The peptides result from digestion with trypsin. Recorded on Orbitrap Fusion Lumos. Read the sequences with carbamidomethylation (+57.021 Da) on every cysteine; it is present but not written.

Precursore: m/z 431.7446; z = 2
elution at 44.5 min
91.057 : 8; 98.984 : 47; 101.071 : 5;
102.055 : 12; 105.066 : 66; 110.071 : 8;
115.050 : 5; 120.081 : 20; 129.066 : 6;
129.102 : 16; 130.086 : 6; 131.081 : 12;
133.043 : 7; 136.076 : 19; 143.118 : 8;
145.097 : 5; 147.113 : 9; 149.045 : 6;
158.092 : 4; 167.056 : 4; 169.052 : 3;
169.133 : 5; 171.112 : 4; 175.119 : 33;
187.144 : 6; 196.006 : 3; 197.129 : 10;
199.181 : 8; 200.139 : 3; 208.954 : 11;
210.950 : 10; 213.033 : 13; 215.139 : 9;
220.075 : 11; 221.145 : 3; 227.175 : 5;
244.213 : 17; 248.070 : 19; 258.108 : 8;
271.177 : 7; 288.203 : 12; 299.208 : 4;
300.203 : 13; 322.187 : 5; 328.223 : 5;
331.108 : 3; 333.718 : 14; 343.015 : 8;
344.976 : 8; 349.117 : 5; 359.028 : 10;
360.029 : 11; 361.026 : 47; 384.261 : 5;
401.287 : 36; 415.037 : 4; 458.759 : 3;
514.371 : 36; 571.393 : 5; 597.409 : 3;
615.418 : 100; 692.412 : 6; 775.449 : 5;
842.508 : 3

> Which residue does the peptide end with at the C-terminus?
The residue is arginine (R).

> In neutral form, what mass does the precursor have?
861.475 Da, obtained as 2 × (m/z − 1.00728).

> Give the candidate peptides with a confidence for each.
SCTILIR
Estimated probability: 99%

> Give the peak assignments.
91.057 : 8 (none); 98.984 : 47 (none); 101.071 : 5 (none);
102.055 : 12 (none); 105.066 : 66 (none); 110.071 : 8 (none);
115.050 : 5 (none); 120.081 : 20 (none); 129.066 : 6 (none);
129.102 : 16 (none); 130.086 : 6 (none); 131.081 : 12 (none);
133.043 : 7 (imm. C(cam)); 136.076 : 19 (none); 143.118 : 8 (none);
145.097 : 5 (none); 147.113 : 9 (none); 149.045 : 6 (none);
158.092 : 4 (y1-NH3); 167.056 : 4 (none); 169.052 : 3 (none);
169.133 : 5 (none); 171.112 : 4 (none); 175.119 : 33 (y1);
187.144 : 6 (none); 196.006 : 3 (none); 197.129 : 10 (none);
199.181 : 8 (none); 200.139 : 3 (none); 208.954 : 11 (none);
210.950 : 10 (none); 213.033 : 13 (none); 215.139 : 9 (none);
220.075 : 11 (a2); 221.145 : 3 (none); 227.175 : 5 (none);
244.213 : 17 (none); 248.070 : 19 (b2); 258.108 : 8 (none);
271.177 : 7 (y2-NH3); 288.203 : 12 (y2); 299.208 : 4 (y5-H2O++);
300.203 : 13 (none); 322.187 : 5 (none); 328.223 : 5 (int(TIL));
331.108 : 3 (b3-H2O); 333.718 : 14 (none); 343.015 : 8 (none);
344.976 : 8 (none); 349.117 : 5 (b3); 359.028 : 10 (none);
360.029 : 11 (none); 361.026 : 47 (none); 384.261 : 5 (y3-NH3);
401.287 : 36 (y3); 415.037 : 4 (none); 458.759 : 3 (none);
514.371 : 36 (y4); 571.393 : 5 (none); 597.409 : 3 (y5-H2O);
615.418 : 100 (y5); 692.412 : 6 (none); 775.449 : 5 (y6);
842.508 : 3 (none)

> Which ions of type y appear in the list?
y1, y2, y3, y4, y5 and y6.

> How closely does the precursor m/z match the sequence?
The calculated m/z is 431.7444, so the error is +0.5 ppm.